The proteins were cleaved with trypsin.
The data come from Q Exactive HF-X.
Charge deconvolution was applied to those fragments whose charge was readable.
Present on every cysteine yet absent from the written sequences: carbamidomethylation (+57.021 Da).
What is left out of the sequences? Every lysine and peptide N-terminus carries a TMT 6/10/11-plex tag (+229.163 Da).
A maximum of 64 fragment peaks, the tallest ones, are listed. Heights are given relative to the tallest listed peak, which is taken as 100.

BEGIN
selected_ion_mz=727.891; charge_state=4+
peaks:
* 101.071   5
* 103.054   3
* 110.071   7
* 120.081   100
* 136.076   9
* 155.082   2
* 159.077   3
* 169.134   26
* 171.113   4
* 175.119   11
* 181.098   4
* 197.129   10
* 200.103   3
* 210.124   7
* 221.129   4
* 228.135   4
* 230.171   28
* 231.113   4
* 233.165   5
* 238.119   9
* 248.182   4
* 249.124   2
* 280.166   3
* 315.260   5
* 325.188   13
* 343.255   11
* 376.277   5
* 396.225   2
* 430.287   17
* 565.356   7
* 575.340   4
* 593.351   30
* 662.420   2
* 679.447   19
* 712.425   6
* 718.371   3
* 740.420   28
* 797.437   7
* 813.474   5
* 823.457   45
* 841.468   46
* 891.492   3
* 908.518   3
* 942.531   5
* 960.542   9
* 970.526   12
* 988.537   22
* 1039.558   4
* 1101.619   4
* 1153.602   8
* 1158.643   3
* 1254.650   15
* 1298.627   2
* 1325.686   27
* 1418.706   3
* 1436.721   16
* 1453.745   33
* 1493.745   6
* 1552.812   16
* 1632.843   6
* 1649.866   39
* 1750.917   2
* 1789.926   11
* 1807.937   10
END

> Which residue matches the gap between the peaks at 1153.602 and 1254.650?
Spacing 101.048 -> threonine (T), residue mass 101.048.

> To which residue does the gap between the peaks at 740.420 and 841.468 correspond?
The gap equals 101.048 and corresponds to threonine (T), which has a residue mass of 101.048.

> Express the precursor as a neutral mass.
Subtract 1.00728 from the m/z and multiply the result by 4: 2907.535 Da.

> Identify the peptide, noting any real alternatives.
ISYFTFIGTPVQATNMNDFKR
ID confidence: high, 99%

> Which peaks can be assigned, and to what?
immonium Q (101.071); immonium F (120.081); immonium Y (136.076); internal GT (159.077); internal PV-CO (169.134); internal IG (171.113); y1 (175.119); internal PV (197.129); internal QA (200.103); internal FT-CO (221.129); internal VQ (228.135); intact tag (230.171); internal FT-H2O (231.113); internal FT (249.124); a1 (315.260); internal PVQ (325.188); b1 (343.255); internal PVQA (396.225); b2 (430.287); a3 (565.356); b3-H2O (575.340); b3 (593.351); y3-NH3 (662.420); y3 (679.447); a4 (712.425); y10-H2O 2+ (718.371); b4 (740.420); a5 (813.474); b5-H2O (823.457); b5 (841.468); y5-NH3 (891.492); y5 (908.518); a6 (960.542); b6-H2O (970.526); b6 (988.537); y6 (1039.558); b7 (1101.619); y7 (1153.602); b8 (1158.643); y8 (1254.650); y9 (1325.686); y10-NH3 (1436.721); y10 (1453.745); y11 (1552.812); y12-NH3 (1632.843); y12 (1649.866); y13 (1750.917); y14-H2O (1789.926); y14 (1807.937)